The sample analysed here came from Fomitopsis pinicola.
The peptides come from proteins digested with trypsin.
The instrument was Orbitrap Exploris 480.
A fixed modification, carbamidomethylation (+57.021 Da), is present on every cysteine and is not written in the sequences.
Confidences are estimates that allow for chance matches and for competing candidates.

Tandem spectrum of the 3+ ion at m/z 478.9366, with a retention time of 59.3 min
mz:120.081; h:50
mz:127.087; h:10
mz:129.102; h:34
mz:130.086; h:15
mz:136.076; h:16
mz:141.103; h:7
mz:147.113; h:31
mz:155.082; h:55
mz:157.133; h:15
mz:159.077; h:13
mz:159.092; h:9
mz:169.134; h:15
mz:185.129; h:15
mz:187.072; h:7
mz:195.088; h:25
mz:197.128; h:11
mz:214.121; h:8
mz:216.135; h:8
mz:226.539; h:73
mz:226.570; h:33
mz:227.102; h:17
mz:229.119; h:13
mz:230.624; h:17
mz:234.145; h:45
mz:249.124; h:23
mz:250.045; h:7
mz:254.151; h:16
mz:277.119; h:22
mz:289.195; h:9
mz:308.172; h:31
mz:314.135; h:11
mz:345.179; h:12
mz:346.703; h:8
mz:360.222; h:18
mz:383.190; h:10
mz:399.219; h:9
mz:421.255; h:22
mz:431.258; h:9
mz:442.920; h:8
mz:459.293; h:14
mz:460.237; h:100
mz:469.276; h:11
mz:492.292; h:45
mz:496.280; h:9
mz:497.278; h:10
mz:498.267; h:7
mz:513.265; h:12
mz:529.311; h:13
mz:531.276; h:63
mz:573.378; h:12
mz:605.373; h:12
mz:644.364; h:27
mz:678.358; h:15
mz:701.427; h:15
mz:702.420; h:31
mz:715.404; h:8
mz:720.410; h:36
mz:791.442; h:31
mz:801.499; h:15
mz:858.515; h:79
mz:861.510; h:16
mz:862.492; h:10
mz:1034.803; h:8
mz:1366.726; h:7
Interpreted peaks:
* 460.237 = y4+
* 531.276 = y5+
* 492.292 = b5+
* 234.145 = y2+
* 720.410 = b7+
* 129.102 = y1-H2O+
* 791.442 = b8+
* 147.113 = y1+
* 308.172 = b3+
* 644.364 = y6+
* 195.088 = b2+
* 421.255 = b4+
* 230.624 = y4++
* 130.086 = y1-NH3+
* 605.373 = b6+
* 513.265 = y5-H2O+
* 345.179 = y3-H2O+
* 314.135 = int. PES
* 715.404 = y7+
* 216.135 = y2-H2O+
Proposed peptides:
  GHLLALDALAPESK: confident
Modified residues: none | Formula: C64H107N17O20 | Theoretical neutral mass: 1433.7878 Da | Explained intensity: 43% | Bond coverage: 11 of 13 | Source protein: NAD-dependent epimerase/dehydratase domain-containing protein (FOMPIDRAFT_1028703, S8EEI0) | Location: 987-1000